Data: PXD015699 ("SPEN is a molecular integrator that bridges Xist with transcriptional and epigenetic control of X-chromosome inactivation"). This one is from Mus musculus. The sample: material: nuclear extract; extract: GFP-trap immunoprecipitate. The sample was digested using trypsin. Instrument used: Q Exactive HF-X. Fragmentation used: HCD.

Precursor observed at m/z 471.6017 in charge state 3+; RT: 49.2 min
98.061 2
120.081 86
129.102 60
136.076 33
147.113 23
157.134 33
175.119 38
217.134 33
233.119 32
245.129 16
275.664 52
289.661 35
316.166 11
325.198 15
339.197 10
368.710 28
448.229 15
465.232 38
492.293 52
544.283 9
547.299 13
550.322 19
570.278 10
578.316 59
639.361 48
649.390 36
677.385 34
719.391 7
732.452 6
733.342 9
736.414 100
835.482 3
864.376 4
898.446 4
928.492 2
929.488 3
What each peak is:
175.12 → y1
492.29 → y4
639.36 → y5
736.41 → y6
368.71 → y6²⁺
835.48 → y7
465.23 → b4
233.12 → b4²⁺
578.32 → b5
289.66 → b5²⁺
677.39 → b6
339.20 → b6²⁺
719.39 → y6-NH3
550.32 → a5
649.39 → a6
217.13 → internal PF-CO
245.13 → internal PF
316.17 → internal PFA
120.08 → imm. F
Rank 1: NRHGLVPFAFVR [0.99]
Chemical formula: C66H101N21O14 | Precursor error: -0.3 ppm | Intensity explained: 70% | Bond coverage: 6 of 11 | Measured neutral mass: 1411.783 Da | Stretches of unproven order: N1-G4, A9-V11